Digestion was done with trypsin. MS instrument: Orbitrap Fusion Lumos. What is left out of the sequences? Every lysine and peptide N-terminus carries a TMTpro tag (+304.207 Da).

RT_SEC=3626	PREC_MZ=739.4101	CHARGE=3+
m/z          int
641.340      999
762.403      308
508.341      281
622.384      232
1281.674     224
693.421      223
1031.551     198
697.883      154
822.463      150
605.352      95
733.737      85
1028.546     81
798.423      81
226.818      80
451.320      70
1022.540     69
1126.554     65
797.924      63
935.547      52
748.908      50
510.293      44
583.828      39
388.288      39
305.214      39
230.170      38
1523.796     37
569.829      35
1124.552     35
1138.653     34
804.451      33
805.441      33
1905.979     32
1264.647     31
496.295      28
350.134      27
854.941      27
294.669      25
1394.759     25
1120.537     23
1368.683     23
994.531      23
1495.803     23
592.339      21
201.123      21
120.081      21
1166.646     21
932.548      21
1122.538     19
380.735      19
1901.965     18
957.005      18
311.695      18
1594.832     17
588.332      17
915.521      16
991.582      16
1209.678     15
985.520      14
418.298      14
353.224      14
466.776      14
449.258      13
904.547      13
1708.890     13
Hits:
* LRGETASFDIEANGK [99%]
PTMs: only the fixed ones
Chemical formula: C84[13C]14H160N22[15N]4O31
Precursor error: -0.4 ppm
Intensity explained: 78%
Cleavages seen: 11 of 14
Matched peaks: [(451.320, "y1+"), (508.341, "y2+"), (622.384, "y3+"), (311.695, "y3++"), (693.421, "y4+"), (822.463, "y5+"), (935.547, "y6+"), (418.298, "b1+"), (380.735, "b4++"), (932.548, "b6+"), (466.776, "b6++"), (510.293, "b7++"), (1166.646, "b8+"), (583.828, "b8++"), (1281.674, "b9+"), (641.340, "b9++"), (1394.759, "b10+"), (697.883, "b10++"), (1523.796, "b11+"), (762.403, "b11++"), (1594.832, "b12+"), (797.924, "b12++"), (1708.890, "b13+"), (854.941, "b13++"), (605.352, "y3-NH3+"), (804.451, "y5-H2O+"), (805.441, "y5-NH3+"), (915.521, "b6-NH3+"), (1264.647, "b9-NH3+"), (904.547, "a6+"), (1138.653, "a8+"), (1495.803, "a11+"), (733.737, "precursor-NH3+++"), (350.134, "internal SFD"), (120.081, "imm F"), (305.214, "cleaved tag"), (798.423, "b12++ isotope")]